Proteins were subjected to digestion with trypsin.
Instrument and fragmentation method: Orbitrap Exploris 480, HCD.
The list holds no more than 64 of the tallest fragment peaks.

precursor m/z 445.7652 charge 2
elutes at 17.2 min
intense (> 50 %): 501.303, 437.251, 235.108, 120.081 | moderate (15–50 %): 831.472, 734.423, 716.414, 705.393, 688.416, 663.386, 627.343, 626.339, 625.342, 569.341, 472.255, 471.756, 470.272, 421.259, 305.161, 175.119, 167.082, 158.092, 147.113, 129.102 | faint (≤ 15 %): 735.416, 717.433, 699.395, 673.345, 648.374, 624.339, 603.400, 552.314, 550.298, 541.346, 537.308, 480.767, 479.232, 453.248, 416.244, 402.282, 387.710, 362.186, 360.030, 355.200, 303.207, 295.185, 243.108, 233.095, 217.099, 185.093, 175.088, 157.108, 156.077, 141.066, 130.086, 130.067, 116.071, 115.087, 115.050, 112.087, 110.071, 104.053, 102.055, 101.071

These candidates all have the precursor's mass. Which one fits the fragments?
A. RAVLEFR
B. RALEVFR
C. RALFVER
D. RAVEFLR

Select B (RALEVFR). Per candidate, the matched b and y ions number 5 for A, 8 for B, 5 for C and 4 for D.

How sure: 99%
Identified fragments: 102.055 = imm(E); 112.087 = imm(R-NH3); 120.081 = imm(F); 157.108 = y1-H2O; 158.092 = y1-NH3; 175.119 = y1; 305.161 = y2-NH3; 421.259 = y3; 437.251 = prec-NH3(2+); 453.248 = b4-NH3; 470.272 = b4; 541.346 = a5; 550.298 = y4; 552.314 = b5-NH3; 569.341 = b5; 663.386 = y5; 688.416 = a6; 699.395 = b6-NH3; 716.414 = b6; 734.423 = y6
Probably mixed in: GGAGFPTGVK/2 at m/z 445.74, with 115.050 = b2; 147.113 = y1; 243.108 = b4; 501.303 = y5; 648.374 = y6; 705.393 = y7